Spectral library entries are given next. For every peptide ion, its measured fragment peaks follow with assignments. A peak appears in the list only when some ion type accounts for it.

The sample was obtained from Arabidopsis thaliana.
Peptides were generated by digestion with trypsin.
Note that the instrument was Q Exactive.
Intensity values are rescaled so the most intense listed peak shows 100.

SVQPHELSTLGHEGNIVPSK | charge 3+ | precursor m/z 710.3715
    331.202=100 (y(3))
    907.975=80 (y(17)^2)
    793.884=66 (b(15)^2)
    850.428=54 (b(16)^2)
    899.956=23 (b(17)^2)
    790.931=23 (y(15)^2)
    859.447=19 (y(16)^2)
    1037.538=17 (y(10))
    963.494=14 (y(9)-NH3)
    1149.592=11 (b(11))
    626.336=10 (y(12)^2)
    843.464=9 (y(8))
    714.416=8 (y(7))
    785.367=8 (b(15)-NH3^2)
    891.452=7 (b(17)-NH3^2)
    980.505=6 (y(9))
Chance of being right: 0.99

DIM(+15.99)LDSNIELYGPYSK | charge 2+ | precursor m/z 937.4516
    1385.666=100 (y(12))
    1498.738=81 (y(13))
    551.285=58 (y(5))
    956.474=47 (y(8))
    1270.634=47 (y(11))
    714.350=40 (y(6))
    494.261=26 (y(4))
    1069.559=26 (y(9))
    827.442=25 (y(7))
    1183.592=23 (y(10))
    918.428=12 (b(8))
    604.269=5 (b(5))
    854.424=4 (b(8)-CH4SO)
Chance of being right: 0.99